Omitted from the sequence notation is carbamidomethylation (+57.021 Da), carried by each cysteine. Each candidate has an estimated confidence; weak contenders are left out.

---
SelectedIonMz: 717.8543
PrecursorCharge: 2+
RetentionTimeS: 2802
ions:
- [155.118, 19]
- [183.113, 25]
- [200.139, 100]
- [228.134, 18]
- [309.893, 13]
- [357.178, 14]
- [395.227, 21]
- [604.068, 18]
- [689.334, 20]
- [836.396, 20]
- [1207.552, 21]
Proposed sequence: NLEELFYMFTK
Reliability: 99%
Not ruled out: n/a
Formula: C68H99N13O19S
Monoisotopic mass: 1433.6901 Da
Precursor mass error: +2.8 ppm
Cleavages seen: 5 of 10
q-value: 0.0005
Measured neutral mass: 1433.694 Da
Order taken from the database: N1-L2, E4-L5, Y7-M8, F9-K11
Fragment annotation:
- a2, 200.139
- b2, 228.134
- b3, 357.178
- y3, 395.227
- y5, 689.334
- y6, 836.396
- y9, 1207.552

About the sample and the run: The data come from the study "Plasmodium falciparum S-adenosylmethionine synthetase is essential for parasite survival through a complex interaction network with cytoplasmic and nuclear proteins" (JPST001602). The enzyme used for digestion was trypsin. Fragmented by HCD.